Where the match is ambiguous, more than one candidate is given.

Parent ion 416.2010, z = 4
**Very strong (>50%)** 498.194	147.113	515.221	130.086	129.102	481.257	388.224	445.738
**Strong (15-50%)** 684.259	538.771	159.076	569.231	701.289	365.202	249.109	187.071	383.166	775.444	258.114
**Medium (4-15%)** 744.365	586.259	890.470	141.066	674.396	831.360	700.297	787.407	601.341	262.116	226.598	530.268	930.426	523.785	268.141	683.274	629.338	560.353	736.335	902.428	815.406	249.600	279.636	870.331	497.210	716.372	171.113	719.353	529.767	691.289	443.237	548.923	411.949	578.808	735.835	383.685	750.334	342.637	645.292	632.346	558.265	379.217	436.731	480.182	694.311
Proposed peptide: QRDDADADTNRTGVK
Probability: 99%
Theoretical neutral mass: 1660.7765 Da
Mass error: -1.0 ppm
Matched intensity: 78%
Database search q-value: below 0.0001
Organism: Trichoplusia ni
Order not shown by the fragments: Q1-D4, R11-V14
Peaks accounted for: y1 = 147.113 | y5 = 560.353 | y6 = 674.396 | y7 = 775.444 | y7^2 = 388.224 | y8 = 890.470 | y8^2 = 445.738 | y9^2 = 481.257 | y10^2 = 538.771 | b4 = 515.221 | b4^2 = 258.114 | b5 = 586.259 | b6 = 701.289 | y1-18 = 129.102 | y1-17 = 130.086 | y7-18^2 = 379.217 | y8-18^2 = 436.731 | y10-18^2 = 529.767 | b2-17 = 268.141 | b3-17 = 383.166 | b4-18 = 497.210 | b4-17 = 498.194 | b4-18^2 = 249.109 | b4-17^2 = 249.600 | b5-17 = 569.231 | b6-18 = 683.274 | b6-17 = 684.259 | b6-17^2 = 342.637 | b8-17 = 870.331 | b13-17^2 = 700.297 | a5 = 558.265 | prec-17^4 = 411.949 | internal TG-18 = 141.066 | internal TG = 159.076 | internal DA = 187.071

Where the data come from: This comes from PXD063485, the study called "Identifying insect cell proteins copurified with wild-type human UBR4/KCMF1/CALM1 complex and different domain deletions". Sample species: Trichoplusia ni. Sample conditions: strain: High Five cells; material: purified recombinant human UBR4/KCMF1/CALM1 complex with copurified insect proteins; extract: HisTrap affinity and size-exclusion purification. Digestion enzyme: trypsin. MS2 spectra: HCD, acquired on Orbitrap Exploris 480.